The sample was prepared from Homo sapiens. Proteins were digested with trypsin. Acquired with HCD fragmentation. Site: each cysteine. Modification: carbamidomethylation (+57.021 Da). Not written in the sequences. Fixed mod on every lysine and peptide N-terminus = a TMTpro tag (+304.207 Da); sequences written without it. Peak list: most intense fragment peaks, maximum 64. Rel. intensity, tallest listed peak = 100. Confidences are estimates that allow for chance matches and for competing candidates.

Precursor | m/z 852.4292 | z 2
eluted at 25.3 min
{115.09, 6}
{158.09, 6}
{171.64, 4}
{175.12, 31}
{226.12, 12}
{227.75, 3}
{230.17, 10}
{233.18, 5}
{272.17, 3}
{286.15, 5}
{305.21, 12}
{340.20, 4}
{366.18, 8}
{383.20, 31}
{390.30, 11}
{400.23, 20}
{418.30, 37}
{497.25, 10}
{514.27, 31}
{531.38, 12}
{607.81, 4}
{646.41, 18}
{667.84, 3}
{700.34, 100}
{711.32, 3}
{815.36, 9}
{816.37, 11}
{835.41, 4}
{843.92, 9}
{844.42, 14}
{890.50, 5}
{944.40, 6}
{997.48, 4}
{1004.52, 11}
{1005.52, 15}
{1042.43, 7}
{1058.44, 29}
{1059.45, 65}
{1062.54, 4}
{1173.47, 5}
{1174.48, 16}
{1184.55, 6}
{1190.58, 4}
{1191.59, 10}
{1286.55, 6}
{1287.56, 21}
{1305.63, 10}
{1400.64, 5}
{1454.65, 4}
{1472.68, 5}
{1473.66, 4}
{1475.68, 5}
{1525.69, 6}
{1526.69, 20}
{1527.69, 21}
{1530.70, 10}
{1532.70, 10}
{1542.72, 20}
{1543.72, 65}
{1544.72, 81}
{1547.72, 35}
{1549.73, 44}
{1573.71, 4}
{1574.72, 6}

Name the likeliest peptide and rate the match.
LLDNEDGENPQR - firm

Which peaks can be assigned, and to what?
700.34 y6, 418.30 b1, 383.20 y3-NH3, 514.27 y4, 175.12 y1, 1058.44 y9, 400.23 y3, 646.41 b3, 844.42 precursor-NH3 2+ 13C, 305.21 whole tag, 531.38 b2, 1004.52 b6, 390.30 a1, 497.25 y4-NH3, 815.36 y7, 843.92 precursor-NH3 2+, 1286.55 y11, 158.09 y1-NH3, 944.40 y8, 1173.47 y10, 286.15 y2-NH3, 1190.58 b8

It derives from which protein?
Mediator of RNA polymerase II transcription subunit 12 (MED12, Q93074), residues 1330 to 1341.

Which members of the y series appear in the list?
y1, y3, y4, y6, y7, y8, y9, y10 and y11.